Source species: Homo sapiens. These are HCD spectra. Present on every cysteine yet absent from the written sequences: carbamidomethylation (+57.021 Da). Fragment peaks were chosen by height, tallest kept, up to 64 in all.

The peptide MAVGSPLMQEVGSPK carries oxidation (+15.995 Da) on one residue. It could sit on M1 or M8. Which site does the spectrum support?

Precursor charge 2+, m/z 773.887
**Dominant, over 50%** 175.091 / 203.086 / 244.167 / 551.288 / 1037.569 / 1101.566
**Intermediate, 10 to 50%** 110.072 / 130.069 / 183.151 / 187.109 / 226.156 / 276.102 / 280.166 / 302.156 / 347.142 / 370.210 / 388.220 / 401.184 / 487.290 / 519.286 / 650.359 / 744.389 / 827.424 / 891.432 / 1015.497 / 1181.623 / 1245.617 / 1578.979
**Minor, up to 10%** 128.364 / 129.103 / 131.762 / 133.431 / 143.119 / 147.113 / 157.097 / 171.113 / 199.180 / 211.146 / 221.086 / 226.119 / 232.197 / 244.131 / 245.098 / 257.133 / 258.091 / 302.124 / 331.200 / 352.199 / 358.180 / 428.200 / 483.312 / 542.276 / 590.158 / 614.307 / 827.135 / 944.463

So it is M8: MAVGSPLM(ox)QEVGSPK. Putting the modification on M8 matches b2 at 203.086, y10 2+ at 551.288 and y10 at 1101.566; putting it on M1 does not.

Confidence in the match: confident
Fragment ions:
mz,ion
129.103,y1-H2O
143.119,int AV-CO
147.113,y1
157.097,int VG
171.113,int AV
175.091,a2
183.151,int PL-CO
203.086,b2
211.146,int PL
226.119,int VGS-H2O
226.156,y2-H2O
244.131,int VGS
244.167,y2
276.102,int M(ox)Q
302.156,b3
331.200,y3
358.180,int PLM(ox)
370.210,y4-H2O
388.220,y4
428.200,b5-H2O
487.290,y5
519.286,y10-CH4SO 2+
542.276,y10-H2O 2+
551.288,y10 2+
614.307,y12-H2O 2+
744.389,y7
827.424,y8-CH4SO
891.432,y8
1037.569,y10-CH4SO
1101.566,y10
1181.623,y12-CH4SO
1245.617,y12